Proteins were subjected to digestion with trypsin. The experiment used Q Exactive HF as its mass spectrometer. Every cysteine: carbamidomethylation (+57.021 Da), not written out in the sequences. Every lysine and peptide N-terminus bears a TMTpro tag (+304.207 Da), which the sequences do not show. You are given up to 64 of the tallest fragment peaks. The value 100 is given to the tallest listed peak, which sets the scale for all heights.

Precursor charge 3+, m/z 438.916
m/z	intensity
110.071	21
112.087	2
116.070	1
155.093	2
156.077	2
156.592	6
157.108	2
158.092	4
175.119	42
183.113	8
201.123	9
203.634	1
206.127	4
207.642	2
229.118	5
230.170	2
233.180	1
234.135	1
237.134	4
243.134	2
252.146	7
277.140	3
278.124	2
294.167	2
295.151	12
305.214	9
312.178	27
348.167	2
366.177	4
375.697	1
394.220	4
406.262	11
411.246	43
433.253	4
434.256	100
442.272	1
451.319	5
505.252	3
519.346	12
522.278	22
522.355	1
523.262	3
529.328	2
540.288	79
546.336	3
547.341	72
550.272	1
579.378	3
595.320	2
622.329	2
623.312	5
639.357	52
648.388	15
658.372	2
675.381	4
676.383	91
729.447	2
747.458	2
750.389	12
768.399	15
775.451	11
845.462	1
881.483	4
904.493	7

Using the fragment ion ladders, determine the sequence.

Precursor m/z 438.916, charge 3+, neutral mass 1313.726 Da.

From the C-terminus, the y series, with water plus one proton (19.018) as its origin:
y1 175.119: +156.101 = R
y2 312.178: +137.059 = H
y3 411.246: +99.068 = V
y4 540.288: +129.042 = E
y5 639.357: +99.069 = V
y6 768.399: +129.042 = E
y7 881.483: +113.084 = L/I
End of the y ladder to MH+: 433.25 = E with the terminal +304.21

Series: b; read from: N-terminus; start: a proton (1.007):
b1 434.256: +433.249 = E with the terminal +304.21
b2 547.341: +113.085 = L/I
b3 676.383: +129.042 = E
b4 775.451: +99.068 = V
b5 904.493: +129.042 = E
Subtract the last b ion from the whole peptide (MH+, less water): 392.23 = an open gap

The match is the peptide ELEVEVHR. Its calculated mass is 1313.726 Da. The mass differences alone cannot distinguish L from I.

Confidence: confident, 99%
Identified fragments: 175.119 -> y1 | 312.178 -> y2 | 156.592 -> y2²⁺ | 411.246 -> y3 | 206.127 -> y3²⁺ | 540.288 -> y4 | 639.357 -> y5 | 768.399 -> y6 | 881.483 -> y7 | 434.256 -> b1 | 547.341 -> b2 | 676.383 -> b3 | 775.451 -> b4 | 904.493 -> b5 | 157.108 -> y1-H2O | 158.092 -> y1-NH3 | 294.167 -> y2-H2O | 295.151 -> y2-NH3 | 394.220 -> y3-NH3 | 522.278 -> y4-H2O | 523.262 -> y4-NH3 | 622.329 -> y5-NH3 | 750.389 -> y6-H2O | 375.697 -> y6-H2O²⁺ | 529.328 -> b2-H2O | 658.372 -> b3-H2O | 406.262 -> a1 | 519.346 -> a2 | 648.388 -> a3 | 747.458 -> a4 | 201.123 -> int(EV-CO) | 229.118 -> int(EV) | 237.134 -> int(VH) | 243.134 -> int(LE) | 348.167 -> int(EVH-H2O) | 366.177 -> int(EVH) | 110.071 -> immonium H | 112.087 -> immonium R-NH3 | 305.214 -> cleaved tag